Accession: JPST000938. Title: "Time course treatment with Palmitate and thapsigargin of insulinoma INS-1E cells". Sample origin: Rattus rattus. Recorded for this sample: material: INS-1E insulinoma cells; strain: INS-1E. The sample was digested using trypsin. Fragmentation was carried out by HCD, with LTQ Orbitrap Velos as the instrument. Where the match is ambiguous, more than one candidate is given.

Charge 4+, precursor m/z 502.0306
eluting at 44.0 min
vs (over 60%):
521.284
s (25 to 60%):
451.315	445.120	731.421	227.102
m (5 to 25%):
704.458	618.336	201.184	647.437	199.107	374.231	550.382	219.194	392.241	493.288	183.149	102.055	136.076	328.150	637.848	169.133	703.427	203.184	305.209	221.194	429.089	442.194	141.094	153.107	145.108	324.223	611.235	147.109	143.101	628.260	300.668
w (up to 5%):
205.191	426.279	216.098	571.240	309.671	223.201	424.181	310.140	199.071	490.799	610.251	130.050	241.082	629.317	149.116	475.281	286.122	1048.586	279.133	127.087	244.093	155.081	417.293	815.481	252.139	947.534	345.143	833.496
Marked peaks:
* 451.32 = y1
* 550.38 = y2
* 647.44 = y3
* 324.22 = y3(2+)
* 704.46 = y4
* 833.50 = y5
* 947.53 = y6
* 1048.59 = y7
* 637.85 = y9(2+)
* 392.24 = b1
* 521.28 = b2
* 618.34 = b3
* 731.42 = b4
* 815.48 = y5-H2O
* 493.29 = a2
* 703.43 = a4
* 127.09 = int(GP-CO)
* 155.08 = int(GP)
* 199.11 = int(EP-CO)
* 216.10 = int(TN)
* 227.10 = int(EP)
* 244.09 = int(NE)
* 310.14 = int(PET-H2O)
* 328.15 = int(PET)
* 345.14 = int(ETN)
* 442.19 = int(PETN)
* 571.24 = int(PETNE)
* 628.26 = int(PETNEG)
* 102.06 = E immonium
* 305.21 = tag ion
Candidate sequences:
1) (itraq8)-SEPIPETNEGPVK(itraq8)	near certain, 99%
Molecular formula: C74[13C]14H145N21[15N]2O29
Monoisotopic mass: 2004.0989 Da
Error: -2.8 ppm
Share of listed intensity explained: 63%
Cleavages seen: 11 of 12
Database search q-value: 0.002